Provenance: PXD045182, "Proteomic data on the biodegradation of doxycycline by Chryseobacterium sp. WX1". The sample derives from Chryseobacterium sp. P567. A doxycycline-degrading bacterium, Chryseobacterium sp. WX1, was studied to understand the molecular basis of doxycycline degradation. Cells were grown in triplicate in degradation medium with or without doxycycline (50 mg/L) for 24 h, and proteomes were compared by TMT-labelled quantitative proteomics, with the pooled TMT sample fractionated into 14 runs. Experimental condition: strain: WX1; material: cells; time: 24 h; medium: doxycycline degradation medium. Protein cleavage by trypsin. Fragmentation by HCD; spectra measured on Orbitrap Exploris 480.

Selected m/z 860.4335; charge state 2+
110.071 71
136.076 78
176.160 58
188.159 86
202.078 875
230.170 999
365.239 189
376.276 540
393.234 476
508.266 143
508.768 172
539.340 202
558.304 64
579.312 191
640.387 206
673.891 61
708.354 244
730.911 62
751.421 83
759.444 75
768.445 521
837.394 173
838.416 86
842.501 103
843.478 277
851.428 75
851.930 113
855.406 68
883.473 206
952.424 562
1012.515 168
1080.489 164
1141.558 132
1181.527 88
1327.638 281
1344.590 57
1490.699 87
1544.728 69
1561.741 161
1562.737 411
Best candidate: [+229.1629]-YWEEN[+0.9840]QTYK[+229.1629] (99%)
Formula: C74[13C]8H116N14[15N]2O24; Precursor error: -1.9 ppm; Bonds covered: 8 of 8; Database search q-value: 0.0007; Neutral mass: 1718.852 Da; Order taken from the database: none
Explained peaks: 230.170 cleaved tag, 952.424 b5, 376.276 y1, 768.445 y4, 393.234 b1, 1327.638 y8, 708.354 b3, 640.387 y3, 883.473 y5, 539.340 y2, 579.312 b2, 365.239 a1, 837.394 b4, 1012.515 y6, 1080.489 b6, 1141.558 y7, 851.930 parent-NH3^2, 1181.527 b7, 751.421 y4-NH3, 136.076 imm(Y), 851.428 parent-H2O^2, 1344.590 b8